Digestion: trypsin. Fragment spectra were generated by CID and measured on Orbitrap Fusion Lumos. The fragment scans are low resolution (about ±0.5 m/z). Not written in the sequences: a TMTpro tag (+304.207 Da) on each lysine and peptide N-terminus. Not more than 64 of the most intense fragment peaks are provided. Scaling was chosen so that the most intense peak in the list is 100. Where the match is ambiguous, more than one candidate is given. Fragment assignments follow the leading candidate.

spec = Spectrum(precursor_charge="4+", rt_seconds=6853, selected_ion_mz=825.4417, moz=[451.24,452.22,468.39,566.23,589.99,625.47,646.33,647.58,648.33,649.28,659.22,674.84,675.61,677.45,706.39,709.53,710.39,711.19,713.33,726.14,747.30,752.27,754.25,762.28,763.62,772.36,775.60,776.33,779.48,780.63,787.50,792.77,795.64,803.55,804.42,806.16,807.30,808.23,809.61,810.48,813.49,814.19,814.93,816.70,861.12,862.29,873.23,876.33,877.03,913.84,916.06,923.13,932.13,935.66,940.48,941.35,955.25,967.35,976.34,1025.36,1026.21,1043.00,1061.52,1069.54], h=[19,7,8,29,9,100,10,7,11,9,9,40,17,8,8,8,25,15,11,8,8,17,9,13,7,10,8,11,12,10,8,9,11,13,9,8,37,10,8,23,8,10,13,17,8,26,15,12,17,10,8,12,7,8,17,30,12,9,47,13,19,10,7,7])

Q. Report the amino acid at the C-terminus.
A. It is lysine (K).

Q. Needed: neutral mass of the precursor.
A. 3297.738 Da, i.e. (m/z − 1.00728) × 4.

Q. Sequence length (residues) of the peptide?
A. Residues: 23.

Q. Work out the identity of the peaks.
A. 451.24 (y1 +K) | 566.23 (y2 +D) | 713.33 (y3 +M[Oxidation]) | 706.39 (y9^2) | 876.33 (y12^2 +DPQ) | 976.34 (y14^2 +AQ) | 1061.52 (y16^2 +AV) | 625.47 (b8^2) | 674.84 (b9^2 +V) | 940.48 (y5 or y13^2) | 452.22 (y1 13C)

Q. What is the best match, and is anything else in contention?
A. LLQYLDQAVAQDPQTLEQNIM[Oxidation]DK (99%)

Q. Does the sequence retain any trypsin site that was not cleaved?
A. No missed cleavages.

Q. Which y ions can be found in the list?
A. y1, y2, y3, y9, y12, y14 and y16.

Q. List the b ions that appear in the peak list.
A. b8 and b9.